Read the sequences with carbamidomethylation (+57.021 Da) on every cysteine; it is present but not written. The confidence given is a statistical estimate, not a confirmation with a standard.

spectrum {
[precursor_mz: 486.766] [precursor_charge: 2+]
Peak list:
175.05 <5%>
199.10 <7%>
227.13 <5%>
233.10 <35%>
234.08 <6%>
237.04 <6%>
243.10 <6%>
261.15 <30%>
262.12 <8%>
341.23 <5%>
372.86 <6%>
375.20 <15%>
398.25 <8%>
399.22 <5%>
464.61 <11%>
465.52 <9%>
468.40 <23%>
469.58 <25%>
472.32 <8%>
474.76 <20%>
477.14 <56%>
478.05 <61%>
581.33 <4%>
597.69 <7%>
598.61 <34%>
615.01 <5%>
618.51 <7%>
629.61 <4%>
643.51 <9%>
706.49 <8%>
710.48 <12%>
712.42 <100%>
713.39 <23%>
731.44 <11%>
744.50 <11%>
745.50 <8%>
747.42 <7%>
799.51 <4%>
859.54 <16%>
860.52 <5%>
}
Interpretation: IFNLSGGEK[+8.0142]
P(correct): 0.99
Molecular formula: C37[13C]6H69N9[15N]2O14 | Theoretical neutral mass: 971.5167 Da | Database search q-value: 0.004 | Residues whose order the peaks leave open: L4-S5, G7-K9
Peak labels: 233.10 [a(2)] | 261.15 [b(2)] | 341.23 [y(3)] | 375.20 [b(3)] | 398.25 [y(4)] | 478.05 [prec-18^2] | 581.33 [y(6)-17] | 598.61 [y(6)] | 712.42 [y(7)] | 713.39 [y(7) M+1] | 859.54 [y(8)] | 860.52 [y(8) M+1]

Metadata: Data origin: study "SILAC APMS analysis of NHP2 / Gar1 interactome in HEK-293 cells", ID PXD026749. Taxon: Homo sapiens. Sample conditions: strain: HEK293 Flp-In T-REx; material: GFP-Trap immunoprecipitate from whole-cell extract; treatment: doxycycline induction of GFP-tagged bait; time: 3 h induction; extract: SDS-PAGE gel slices, in-gel trypsin digest; mixed silac conditions: parental control cells (light), GFP-NHP2 (medium), GFP-GAR1 (heavy). Protease for the digest: trypsin. Note that the instrument was LTQ Orbitrap Elite. Fragment masses are of low resolution, good to about 0.5 m/z.